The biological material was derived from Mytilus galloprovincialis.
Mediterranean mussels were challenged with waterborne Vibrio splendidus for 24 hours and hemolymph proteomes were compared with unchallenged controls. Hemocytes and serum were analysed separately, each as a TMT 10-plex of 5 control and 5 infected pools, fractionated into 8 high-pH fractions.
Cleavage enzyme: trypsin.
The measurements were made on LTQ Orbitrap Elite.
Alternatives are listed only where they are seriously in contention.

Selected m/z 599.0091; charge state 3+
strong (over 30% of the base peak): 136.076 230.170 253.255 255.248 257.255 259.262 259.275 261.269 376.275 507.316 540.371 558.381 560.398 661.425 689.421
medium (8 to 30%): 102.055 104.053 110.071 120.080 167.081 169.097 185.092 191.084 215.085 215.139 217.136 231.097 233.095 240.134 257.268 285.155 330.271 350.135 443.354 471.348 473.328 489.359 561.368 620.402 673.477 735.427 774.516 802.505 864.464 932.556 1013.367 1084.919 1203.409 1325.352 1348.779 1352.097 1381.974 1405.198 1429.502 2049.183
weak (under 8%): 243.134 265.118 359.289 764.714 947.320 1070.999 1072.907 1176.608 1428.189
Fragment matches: 376.28 y1+ +K(+229.16), 507.32 y2+ +M, 620.40 y3+ +I, 735.43 y4+ +D, 864.46 y5+ +E, 471.35 b2+ +K(+229.16)I, 558.38 b3+ +S, 689.42 b4+ +M, 802.51 b5+ +L, 540.37 b3-H2O+, 330.27 a1+, 443.35 a2+, 661.43 a4+, 102.06 imm(E), 104.05 imm(M), 230.17 tag ion
Ranked matches:
1) K(+229.16)ISMLEEDIMK(+229.16): high
PTMs: a TMT 6/10/11-plex tag on K1 and a TMT 6/10/11-plex tag on K11
Elemental formula: C73[13C]8H141N15[15N]2O23S2
Intensity explained: 41%
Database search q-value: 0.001
Order not shown by the fragments: K1-I2